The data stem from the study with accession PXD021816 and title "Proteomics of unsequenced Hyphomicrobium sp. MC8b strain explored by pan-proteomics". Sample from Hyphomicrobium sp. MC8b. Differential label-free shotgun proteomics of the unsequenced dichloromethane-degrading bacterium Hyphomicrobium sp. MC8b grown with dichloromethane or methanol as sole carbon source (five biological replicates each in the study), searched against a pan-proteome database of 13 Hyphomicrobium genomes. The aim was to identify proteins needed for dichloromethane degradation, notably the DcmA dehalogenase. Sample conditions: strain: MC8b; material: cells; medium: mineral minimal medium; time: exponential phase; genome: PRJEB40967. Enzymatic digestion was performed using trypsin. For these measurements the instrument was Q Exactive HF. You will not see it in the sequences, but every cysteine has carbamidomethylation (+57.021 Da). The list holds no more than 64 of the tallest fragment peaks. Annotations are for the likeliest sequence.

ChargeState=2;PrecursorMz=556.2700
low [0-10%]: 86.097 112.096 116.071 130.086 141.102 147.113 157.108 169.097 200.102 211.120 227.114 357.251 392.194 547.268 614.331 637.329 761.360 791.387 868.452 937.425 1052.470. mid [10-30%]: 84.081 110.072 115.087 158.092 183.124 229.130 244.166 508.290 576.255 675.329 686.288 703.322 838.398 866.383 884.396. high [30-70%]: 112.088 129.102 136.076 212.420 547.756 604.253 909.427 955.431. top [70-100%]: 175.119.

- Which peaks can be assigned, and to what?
  112.088 [imm(R-NH3)] | 136.076 [imm(Y)] | 157.108 [y1-H2O] | 158.092 [y1-NH3] | 175.119 [y1] | 211.120 [b2-NH3] | 229.130 [y2-NH3] | 392.194 [y3-NH3] | 508.290 [y4] | 547.268 [parent-H2O++] | 547.756 [parent-NH3++] | 576.255 [a5] | 604.253 [b5] | 637.329 [y5] | 675.329 [a6] | 686.288 [b6-NH3] | 703.322 [b6] | 866.383 [b7] | 884.396 [y7] | 909.427 [a8] | 937.425 [b8] | 955.431 [y8]

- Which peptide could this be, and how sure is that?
    RASCEVYAR [secure, 99%]

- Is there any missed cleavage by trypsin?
  Yes, 1: after R1.

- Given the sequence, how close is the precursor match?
  We calculate m/z 556.2693, so the error is +1.3 ppm.